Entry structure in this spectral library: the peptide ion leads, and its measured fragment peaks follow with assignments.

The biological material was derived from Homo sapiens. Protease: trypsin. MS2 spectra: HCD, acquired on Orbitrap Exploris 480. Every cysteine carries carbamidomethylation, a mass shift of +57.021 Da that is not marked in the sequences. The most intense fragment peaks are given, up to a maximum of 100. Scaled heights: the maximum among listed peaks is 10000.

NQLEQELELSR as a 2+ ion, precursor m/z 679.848
120.081 623 / 129.066 317 / 129.103 388 / 130.087 218 / 132.077 4683 / 133.043 157
136.076 370 / 147.113 269 / 158.093 185 [y1-NH3] / 171.077 161 / 175.119 1804 [y1] / 181.061 287
184.072 490 / 197.129 299 / 198.088 321 / 209.056 980 / 214.155 196 [internal QL-CO] / 215.114 427 [a2]
215.139 223 [internal LE-CO] / 225.099 232 [b2-H2O] / 225.124 205 [internal LE-H2O] / 226.083 3018 [b2-NH3] / 228.586 293 / 234.091 172
236.087 172 / 240.098 278 [internal EQ-H2O] / 242.150 160 [internal QL] / 243.109 6650 [b2] / 243.132 456 [internal LE] / 244.076 228
244.094 165 / 245.125 206 [y2-NH3] / 252.135 163 / 258.109 303 [internal EQ] / 262.086 269 / 262.152 1113 [y2]
280.130 297 / 293.161 589 / 294.145 446 / 297.157 168 / 311.172 377 / 321.156 375
322.140 440 / 338.183 230 [b3-H2O] / 339.167 727 [b3-NH3] / 354.166 178 / 356.193 1815 [b3] / 369.141 161
371.193 356 [internal QLE] / 375.236 1411 [y3] / 407.138 179 / 425.148 212 / 427.149 192 / 428.728 275 [y7-H2O(2+)]
450.199 305 / 451.183 191 / 468.210 246 [b4-NH3] / 482.226 245 / 485.235 329 [b4] / 490.228 239
500.235 204 [internal LEQE] / 504.278 1591 [y4] / 602.238 183 / 606.255 162 / 611.269 174 / 613.823 472 [y10-H2O(2+)]
617.362 2218 [y5] / 643.377 600 / 645.305 164 / 662.329 240 / 715.323 161 / 718.334 253
719.341 605 / 728.394 423 [y6-H2O] / 742.346 219 / 746.405 2754 [y6] / 817.403 197 / 818.408 563
819.410 564 / 839.434 214 / 856.454 611 [y7-H2O] / 857.440 1218 [y7-NH3] / 874.464 5376 [y7] / 884.435 206
931.496 370 / 932.498 442 / 968.470 520 / 985.496 1592 [y8-H2O] / 1003.506 9448 [y8] / 1013.491 696
1080.573 316 / 1081.561 172 / 1094.562 352 / 1095.561 382 / 1096.560 630 / 1098.577 378 [y9-H2O]
1116.590 10000 [y9] / 1126.576 501 / 1227.620 443 [y10-NH3] / 1254.634 928
Posterior probability: 0.99